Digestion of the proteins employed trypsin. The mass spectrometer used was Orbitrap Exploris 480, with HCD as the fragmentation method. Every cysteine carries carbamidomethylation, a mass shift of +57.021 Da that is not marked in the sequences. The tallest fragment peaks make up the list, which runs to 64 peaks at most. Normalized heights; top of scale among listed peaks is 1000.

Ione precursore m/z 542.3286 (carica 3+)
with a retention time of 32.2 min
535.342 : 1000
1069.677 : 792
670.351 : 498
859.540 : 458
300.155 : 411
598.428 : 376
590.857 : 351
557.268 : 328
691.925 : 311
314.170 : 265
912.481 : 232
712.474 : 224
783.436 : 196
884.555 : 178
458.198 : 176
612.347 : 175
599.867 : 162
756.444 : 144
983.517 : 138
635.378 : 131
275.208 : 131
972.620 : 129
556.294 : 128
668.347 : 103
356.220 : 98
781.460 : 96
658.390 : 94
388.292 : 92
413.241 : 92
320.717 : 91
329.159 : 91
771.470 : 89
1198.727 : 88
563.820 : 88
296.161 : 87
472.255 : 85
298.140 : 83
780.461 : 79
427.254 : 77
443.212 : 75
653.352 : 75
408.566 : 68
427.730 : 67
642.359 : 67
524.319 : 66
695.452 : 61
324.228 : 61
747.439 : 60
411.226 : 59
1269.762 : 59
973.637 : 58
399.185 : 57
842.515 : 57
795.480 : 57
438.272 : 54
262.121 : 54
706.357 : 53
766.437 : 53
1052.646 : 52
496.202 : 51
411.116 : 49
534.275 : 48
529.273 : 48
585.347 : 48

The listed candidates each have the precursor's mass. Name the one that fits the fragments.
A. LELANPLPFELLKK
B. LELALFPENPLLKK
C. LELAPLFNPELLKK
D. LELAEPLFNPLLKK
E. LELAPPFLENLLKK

Option D: LELAEPLFNPLLKK.

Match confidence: 99%
Matched peaks: y2 (275.208), y3 (388.292), y5 (598.428), y6 (712.474), y7 (859.540), y8 (972.620), y9 (1069.677), y9 2+ (535.342), y10 (1198.727), y10 2+ (599.867), y11 (1269.762), y11 2+ (635.378), y12 2+ (691.925), y13 2+ (756.444), b3 (356.220), b4 (427.254), b5 (556.294), b6 (653.352), b7 (766.437), y6-NH3 (695.452), y7-NH3 (842.515), y9-NH3 (1052.646), y10-H2O 2+ (590.857), y13-H2O 2+ (747.439), int FN (262.121), int ELA-H2O (296.161), int AEP (298.140), int ELA (314.170), int PLL (324.228), int LAEP (411.226), int NPLL (438.272), int ELAE (443.212), int PLFN (472.255)